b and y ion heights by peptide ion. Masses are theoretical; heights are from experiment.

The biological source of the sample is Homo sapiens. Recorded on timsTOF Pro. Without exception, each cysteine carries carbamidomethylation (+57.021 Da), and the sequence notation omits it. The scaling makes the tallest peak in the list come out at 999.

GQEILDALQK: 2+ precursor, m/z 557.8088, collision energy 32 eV
275.171 ... 888 [y2]
315.130 ... 768 [b3]
428.214 ... 999 [b4]
459.293 ... 658 [y4]
574.320 ... 726 [y5]
687.404 ... 777 [y6]
800.488 ... 751 [y7]
840.446 ... 794 [b8]
929.530 ... 785 [y8]
968.505 ... 435 [b9]

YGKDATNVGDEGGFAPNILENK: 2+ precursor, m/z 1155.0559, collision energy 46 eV
464.214 ... 745 [b4]
503.282 ... 477 [y4]
750.342 ... 425 [b7]
898.499 ... 261 [y8]
1021.458 ... 999 [b10]
1159.611 ... 328 [y11]
1288.653 ... 149 [y12]

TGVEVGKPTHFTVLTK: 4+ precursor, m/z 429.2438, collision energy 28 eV
248.160 ... 999 [y2]
361.245 ... 372 [y3]
460.313 ... 283 [y4]
522.298 ... 627 [y9^2+]
543.277 ... 455 [b6]
561.361 ... 749 [y5]
708.429 ... 422 [y6]
845.488 ... 328 [y7]
946.536 ... 316 [y8]
1043.588 ... 300 [y9]

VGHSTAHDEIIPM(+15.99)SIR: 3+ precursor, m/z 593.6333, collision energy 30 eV
288.203 ... 247 [y2]
294.156 ... 307 [b3]
310.165 ... 621 [y5^2+]
345.670 ... 441 [b7^2+]
366.707 ... 392 [y6^2+]
381.188 ... 431 [b4]
467.704 ... 999 [b9^2+]
522.270 ... 138 [y4]
524.246 ... 537 [b10^2+]
553.273 ... 346 [b6]
580.788 ... 360 [b11^2+]
613.814 ... 568 [y10^2+]
619.323 ... 364 [y5]
690.332 ... 293 [b7]
702.832 ... 381 [b13^2+]
732.407 ... 318 [y6]
743.372 ... 265 [y13^2+]
805.359 ... 230 [b8]
840.412 ... 395 [y15^2+]
845.491 ... 219 [y7]
934.401 ... 226 [b9]
974.534 ... 215 [y8]
1047.485 ... 134 [b10]
1089.561 ... 215 [y9]

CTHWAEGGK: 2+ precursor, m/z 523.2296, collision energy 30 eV
390.198 ... 999 [y4]
399.145 ... 470 [b3]
461.235 ... 913 [y5]
647.315 ... 718 [y6]
656.261 ... 275 [b5]
784.374 ... 519 [y7]
785.304 ... 394 [b6]
842.325 ... 686 [b7]
885.421 ... 49 [y8]
899.346 ... 373 [b8]

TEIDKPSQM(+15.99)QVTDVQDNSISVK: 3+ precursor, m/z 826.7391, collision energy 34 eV
333.213 ... 402 [y3]
459.209 ... 394 [b4]
523.745 ... 297 [b9^2+]
533.329 ... 424 [y5]
552.780 ... 390 [y10^2+]
587.304 ... 195 [b5]
587.774 ... 379 [b10^2+]
603.304 ... 135 [y11^2+]
637.308 ... 807 [b11^2+]
647.372 ... 225 [y6]
652.838 ... 330 [y12^2+]
745.346 ... 383 [b13^2+]
762.399 ... 319 [y7]
794.880 ... 409 [b14^2+]
890.458 ... 999 [y8]
899.447 ... 229 [b8]
916.423 ... 394 [b16^2+]
946.457 ... 440 [y17^2+]
973.444 ... 394 [b17^2+]
989.526 ... 342 [y9]
1046.482 ... 259 [b9]
1068.018 ... 357 [y19^2+]
1104.553 ... 83 [y10]
1124.560 ... 447 [y20^2+]
1174.541 ... 143 [b10]
1189.081 ... 440 [y21^2+]
1205.601 ... 882 [y11]
1304.669 ... 169 [y12]

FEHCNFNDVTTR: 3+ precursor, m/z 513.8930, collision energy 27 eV
276.167 ... 223 [y2]
344.629 ... 348 [b5^2+]
377.214 ... 687 [y3]
414.177 ... 177 [b3]
418.163 ... 364 [b6^2+]
475.185 ... 241 [b7^2+]
476.283 ... 699 [y4]
532.698 ... 237 [b8^2+]
574.208 ... 164 [b4]
591.310 ... 999 [y5]
632.280 ... 254 [y10^2+]
688.251 ... 910 [b5]
696.802 ... 183 [y11^2+]
705.353 ... 699 [y6]
835.319 ... 508 [b6]
852.421 ... 65 [y7]
949.362 ... 162 [b7]
966.464 ... 92 [y8]
1064.389 ... 212 [b8]
1126.495 ... 112 [y9]
1163.458 ... 183 [b9]

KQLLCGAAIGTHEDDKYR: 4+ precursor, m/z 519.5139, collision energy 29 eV
370.245 ... 311 [b3]
466.277 ... 69 [y3]
481.720 ... 190 [y7^2+]
483.329 ... 217 [b4]
532.244 ... 298 [y8^2+]
560.755 ... 999 [y9^2+]
581.304 ... 125 [y4]
617.297 ... 361 [y10^2+]
643.360 ... 171 [b5]
652.815 ... 709 [y11^2+]
696.331 ... 238 [y5]
700.381 ... 338 [b6]
716.844 ... 263 [y13^2+]
771.418 ... 524 [b7]
796.860 ... 146 [y14^2+]
825.374 ... 509 [y6]
842.455 ... 254 [b8]
962.433 ... 171 [y7]
1063.480 ... 161 [y8]
1120.502 ... 217 [y9]
1233.586 ... 211 [y10]

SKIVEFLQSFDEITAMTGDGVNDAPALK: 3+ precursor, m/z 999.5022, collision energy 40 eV
428.287 ... 557 [y4]
884.484 ... 412 [y9]
999.498 ... 999 [b18^2+]
999.511 ... 333 [y10]
1032.572 ... 460 [b9]
1090.512 ... 291 [y21^2+]

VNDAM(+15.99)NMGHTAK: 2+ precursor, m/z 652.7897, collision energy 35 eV
319.198 ... 950 [y3]
329.146 ... 514 [b3]
456.257 ... 999 [y4]
513.278 ... 742 [y5]
644.318 ... 376 [y6]
758.361 ... 208 [y7]
905.397 ... 485 [y8]
976.434 ... 623 [y9]
1087.430 ... 297 [b10]